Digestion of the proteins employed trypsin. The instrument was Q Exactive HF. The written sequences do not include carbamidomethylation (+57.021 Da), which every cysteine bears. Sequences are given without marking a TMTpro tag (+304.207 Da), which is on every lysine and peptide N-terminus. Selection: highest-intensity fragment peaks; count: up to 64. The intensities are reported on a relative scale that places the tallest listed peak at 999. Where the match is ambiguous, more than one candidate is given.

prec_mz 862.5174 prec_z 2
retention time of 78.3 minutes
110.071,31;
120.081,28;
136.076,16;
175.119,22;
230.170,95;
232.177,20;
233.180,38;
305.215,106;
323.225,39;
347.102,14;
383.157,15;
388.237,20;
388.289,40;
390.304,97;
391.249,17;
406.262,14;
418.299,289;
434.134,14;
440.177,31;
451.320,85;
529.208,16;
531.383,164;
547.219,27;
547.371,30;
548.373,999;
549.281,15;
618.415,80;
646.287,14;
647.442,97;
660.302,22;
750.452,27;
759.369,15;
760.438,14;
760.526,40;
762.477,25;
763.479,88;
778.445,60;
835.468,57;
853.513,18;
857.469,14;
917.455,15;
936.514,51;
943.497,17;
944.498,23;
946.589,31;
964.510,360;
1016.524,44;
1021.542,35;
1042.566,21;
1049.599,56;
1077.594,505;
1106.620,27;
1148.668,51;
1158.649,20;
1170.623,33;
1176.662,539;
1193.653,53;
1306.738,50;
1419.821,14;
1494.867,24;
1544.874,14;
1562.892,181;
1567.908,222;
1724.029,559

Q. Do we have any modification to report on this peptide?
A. The answer is no.

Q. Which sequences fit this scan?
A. ILSCGELVPK, 99%

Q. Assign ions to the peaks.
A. [(451.320, "y1"), (548.373, "y2"), (647.442, "y3"), (760.526, "y4"), (946.589, "y6"), (1106.620, "y7"), (1193.653, "y8"), (1306.738, "y9"), (418.299, "b1"), (531.383, "b2"), (618.415, "b3"), (778.445, "b4"), (835.468, "b5"), (964.510, "b6"), (1077.594, "b7"), (1176.662, "b8"), (760.438, "b4-H2O"), (1158.649, "b8-H2O"), (390.304, "a1"), (750.452, "a4"), (936.514, "a6"), (1049.599, "a7"), (1148.668, "a8"), (853.513, "p-H2O^2"), (1724.029, "p"), (347.102, "internal CGE"), (434.134, "internal SCGE"), (305.215, "intact tag")]

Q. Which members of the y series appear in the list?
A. y1, y2, y3, y4, y6, y7, y8 and y9.

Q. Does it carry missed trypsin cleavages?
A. None.

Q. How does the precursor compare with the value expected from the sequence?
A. Theoretical m/z 862.5172; mass error +0.2 ppm.

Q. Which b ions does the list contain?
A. b1, b2, b3, b4, b5, b6, b7 and b8.